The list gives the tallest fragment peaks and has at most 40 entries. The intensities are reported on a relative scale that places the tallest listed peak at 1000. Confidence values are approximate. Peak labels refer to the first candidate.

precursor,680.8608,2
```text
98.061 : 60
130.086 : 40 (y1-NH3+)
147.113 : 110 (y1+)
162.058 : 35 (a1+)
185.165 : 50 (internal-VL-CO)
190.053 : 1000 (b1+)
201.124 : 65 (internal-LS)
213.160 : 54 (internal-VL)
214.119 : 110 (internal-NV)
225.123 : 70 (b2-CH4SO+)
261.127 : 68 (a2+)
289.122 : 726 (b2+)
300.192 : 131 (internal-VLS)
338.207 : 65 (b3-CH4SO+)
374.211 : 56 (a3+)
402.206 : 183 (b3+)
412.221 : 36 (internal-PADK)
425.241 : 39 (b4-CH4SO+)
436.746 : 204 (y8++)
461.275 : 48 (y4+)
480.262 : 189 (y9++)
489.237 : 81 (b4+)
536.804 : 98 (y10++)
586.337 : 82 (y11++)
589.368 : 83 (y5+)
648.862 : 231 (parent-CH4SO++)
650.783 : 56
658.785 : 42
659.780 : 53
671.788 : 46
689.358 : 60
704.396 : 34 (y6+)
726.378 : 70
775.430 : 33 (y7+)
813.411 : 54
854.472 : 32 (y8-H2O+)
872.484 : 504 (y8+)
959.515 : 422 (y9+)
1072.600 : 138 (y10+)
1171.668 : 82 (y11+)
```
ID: (+42.01)-M(+15.99)VLSPADKTNVK
Chance of being right: 99%
Runners-up: none
Elemental formula: C58H101N15O20S
Monoisotopic mass: 1359.7068 Da
Matched intensity: 92%
Bond coverage: 9 of 11
From protein: Hemoglobin subunit alpha (HBA1, P69905)
Residues: 1-12
Residues the ladder does not order: T9-V11

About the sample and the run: This sample is of Homo sapiens origin. Experimental condition: material: cord blood-derived erythroid cells; fraction: SCX fraction 1; method: Q Exactive, label-free. Protein digestion was performed with trypsin. Tandem mass spectra were obtained by HCD.